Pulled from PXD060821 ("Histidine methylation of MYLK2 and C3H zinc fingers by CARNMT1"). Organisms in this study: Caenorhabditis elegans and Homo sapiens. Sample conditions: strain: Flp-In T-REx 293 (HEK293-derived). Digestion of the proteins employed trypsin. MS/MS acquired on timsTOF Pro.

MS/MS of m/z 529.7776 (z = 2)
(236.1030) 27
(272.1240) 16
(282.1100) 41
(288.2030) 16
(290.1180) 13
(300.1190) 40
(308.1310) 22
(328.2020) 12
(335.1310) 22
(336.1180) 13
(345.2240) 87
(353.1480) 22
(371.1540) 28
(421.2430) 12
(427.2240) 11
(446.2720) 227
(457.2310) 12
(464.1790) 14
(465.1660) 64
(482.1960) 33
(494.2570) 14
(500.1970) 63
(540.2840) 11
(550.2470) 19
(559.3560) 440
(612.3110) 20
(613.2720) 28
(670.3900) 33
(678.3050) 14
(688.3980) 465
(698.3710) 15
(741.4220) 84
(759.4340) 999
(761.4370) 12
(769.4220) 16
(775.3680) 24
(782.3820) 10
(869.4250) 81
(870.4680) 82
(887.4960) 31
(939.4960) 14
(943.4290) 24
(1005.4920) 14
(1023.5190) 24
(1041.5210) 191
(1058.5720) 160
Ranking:
  [Acetyl]-EQAELTGLR: 85%
Formula: C44H75N13O17; Cleavages seen: 7 of 8; Precursor neutral mass: 1057.541 Da; Order taken from the database: L8-R9
Identified fragments: y2 288.2030; y3 345.2240; y4 446.2720; y5 559.3560; y6 688.3980; y7 759.4340; y8 887.4960; b2 300.1190; b3 371.1540; b4 500.1970; y6-18 670.3900; y7-18 741.4220; y8-17 870.4680; b2-18 282.1100; b3-18 353.1480; a2 272.1240